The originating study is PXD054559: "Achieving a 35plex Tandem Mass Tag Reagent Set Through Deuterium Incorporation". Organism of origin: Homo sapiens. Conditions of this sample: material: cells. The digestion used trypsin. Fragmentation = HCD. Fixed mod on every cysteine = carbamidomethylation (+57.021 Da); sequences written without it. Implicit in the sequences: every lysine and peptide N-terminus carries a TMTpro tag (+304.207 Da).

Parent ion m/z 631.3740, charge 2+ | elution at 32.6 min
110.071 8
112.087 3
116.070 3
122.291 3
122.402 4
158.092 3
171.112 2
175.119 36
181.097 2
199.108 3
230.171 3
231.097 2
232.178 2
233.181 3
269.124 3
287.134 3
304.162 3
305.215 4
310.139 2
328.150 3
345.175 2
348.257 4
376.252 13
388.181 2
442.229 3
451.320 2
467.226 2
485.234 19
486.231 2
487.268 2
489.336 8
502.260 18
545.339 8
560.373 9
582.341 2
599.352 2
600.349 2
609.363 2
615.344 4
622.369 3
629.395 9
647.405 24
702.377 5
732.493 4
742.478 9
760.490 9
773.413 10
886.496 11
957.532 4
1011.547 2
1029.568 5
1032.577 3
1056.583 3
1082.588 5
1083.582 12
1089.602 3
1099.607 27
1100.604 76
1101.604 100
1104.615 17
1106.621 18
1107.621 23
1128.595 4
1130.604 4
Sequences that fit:
* AIASIPTER (secure)
Mods: only the fixed ones
Chemical formula: C49[13C]7H97N13[15N]2O17
Monoisotopic mass: 1260.7362 Da
Intensity explained: 37%
Cleavages seen: 7 of 8
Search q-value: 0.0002
From protein: Integrin alpha-2 (ITGA2, P17301)
Organism: Homo sapiens
Measured neutral mass: 1260.733 Da
Order not fixed by the main ion series: P6-T7
Ion assignments: 112.09 -> imm. R-NH3 | 158.09 -> y(1)-NH3 | 175.12 -> y(1) | 287.13 -> y(2)-NH3 | 304.16 -> y(2) | 305.22 -> intact tag | 310.14 -> internal-PTE-H2O | 328.15 -> internal-PTE | 348.26 -> a(1) | 376.25 -> b(1) | 388.18 -> y(3)-NH3 | 485.23 -> y(4)-NH3 | 489.34 -> b(2) | 502.26 -> y(4) | 560.37 -> b(3) | 615.34 -> y(5) | 622.37 -> precursor-H2O++ | 629.40 -> b(4)-H2O | 647.41 -> b(4) | 702.38 -> y(6) | 732.49 -> a(5) | 742.48 -> b(5)-H2O | 760.49 -> b(5) | 773.41 -> y(7) | 886.50 -> y(8)